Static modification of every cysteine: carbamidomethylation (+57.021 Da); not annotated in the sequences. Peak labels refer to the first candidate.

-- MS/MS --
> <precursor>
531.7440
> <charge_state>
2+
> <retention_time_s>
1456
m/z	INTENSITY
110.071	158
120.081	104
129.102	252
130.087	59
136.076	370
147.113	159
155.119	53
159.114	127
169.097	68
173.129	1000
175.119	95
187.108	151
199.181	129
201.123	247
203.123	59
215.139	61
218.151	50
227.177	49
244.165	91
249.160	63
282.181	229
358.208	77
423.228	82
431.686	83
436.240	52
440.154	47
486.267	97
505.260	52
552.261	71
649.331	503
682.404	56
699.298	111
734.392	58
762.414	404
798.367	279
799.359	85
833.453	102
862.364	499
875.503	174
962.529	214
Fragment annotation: y(1) = 147.113 | y(3) = 423.228 | y(4) = 552.261 | y(5) = 699.298 | y(6) = 862.364 | y(6)²⁺ = 431.686 | b(2) = 201.123 | y(1)-H2O = 129.102 | y(1)-NH3 = 130.087 | y(6)-CH4SO = 798.367 | a(2) = 173.129 | immonium F = 120.081 | immonium Y = 136.076
Matches:
- SIYM[Oxidation]EFEK 99%
Molecular formula: C48H71N9O16S | Monoisotopic mass: 1061.4739 Da | Explained intensity: 50% | Cleavages seen: 5 of 7 | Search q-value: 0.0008 | Neutral mass: 1061.473 Da | Order not shown by the fragments: S1-I2, F6-E7
Apparently also in the isolation window: VSLLYQNPK [z=2] - b(2) = 187.108 | y(2) = 244.165 | y(3) = 358.208 | y(4) = 486.267 | y(5) = 649.331 | y(6) = 762.414 | y(7) = 875.503 | y(8) = 962.529

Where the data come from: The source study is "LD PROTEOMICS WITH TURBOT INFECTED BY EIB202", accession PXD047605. The sample analysed here came from Scophthalmus maximus. Conditions of this sample: material: liver lipid droplets; time: 48 hours post-injection; treatment: PBS injection (control). The protease here was trypsin. Spectra were acquired by HCD fragmentation; the instrument was Q Exactive HF.